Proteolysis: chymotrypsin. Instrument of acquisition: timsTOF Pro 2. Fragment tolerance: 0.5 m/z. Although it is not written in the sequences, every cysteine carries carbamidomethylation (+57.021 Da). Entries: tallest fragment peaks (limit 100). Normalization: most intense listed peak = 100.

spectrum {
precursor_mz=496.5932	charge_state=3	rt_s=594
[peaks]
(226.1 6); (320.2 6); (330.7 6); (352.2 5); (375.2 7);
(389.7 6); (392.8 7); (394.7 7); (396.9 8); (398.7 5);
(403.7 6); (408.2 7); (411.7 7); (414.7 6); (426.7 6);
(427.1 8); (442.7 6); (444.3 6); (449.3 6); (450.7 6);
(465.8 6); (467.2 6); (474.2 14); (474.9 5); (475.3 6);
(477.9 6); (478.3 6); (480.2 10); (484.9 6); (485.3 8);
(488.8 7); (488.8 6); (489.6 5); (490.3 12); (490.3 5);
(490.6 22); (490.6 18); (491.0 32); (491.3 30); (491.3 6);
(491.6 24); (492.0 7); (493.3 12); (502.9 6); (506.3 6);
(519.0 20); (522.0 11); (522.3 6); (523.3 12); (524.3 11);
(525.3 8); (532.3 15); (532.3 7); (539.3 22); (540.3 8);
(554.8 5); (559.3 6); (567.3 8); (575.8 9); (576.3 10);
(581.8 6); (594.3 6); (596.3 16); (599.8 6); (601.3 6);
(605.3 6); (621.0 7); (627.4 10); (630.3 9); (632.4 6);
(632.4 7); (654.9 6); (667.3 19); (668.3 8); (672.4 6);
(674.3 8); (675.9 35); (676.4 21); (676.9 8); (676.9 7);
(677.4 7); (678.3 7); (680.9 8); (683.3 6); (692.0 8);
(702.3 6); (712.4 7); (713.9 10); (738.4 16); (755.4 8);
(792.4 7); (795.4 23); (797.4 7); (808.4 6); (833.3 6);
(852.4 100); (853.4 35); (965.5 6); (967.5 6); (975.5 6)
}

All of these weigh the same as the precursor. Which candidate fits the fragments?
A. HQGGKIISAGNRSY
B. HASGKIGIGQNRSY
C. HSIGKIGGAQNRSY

C = HSIGKIGGAQNRSY.

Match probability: 99%
Fragment annotation:
539.3 y4
667.3 y5
738.4 y6
795.4 y7
852.4 y8
426.7 y8 2+
965.5 y9
575.8 y11 2+
632.4 y12 2+
675.9 y13 2+
523.3 b5
532.3 b11 2+
474.2 y9-H2O 2+
320.2 b3-H2O
506.3 b5-NH3
491.0 p-H2O 3+
540.3 y4 13C
668.3 y5 13C
853.4 y8 13C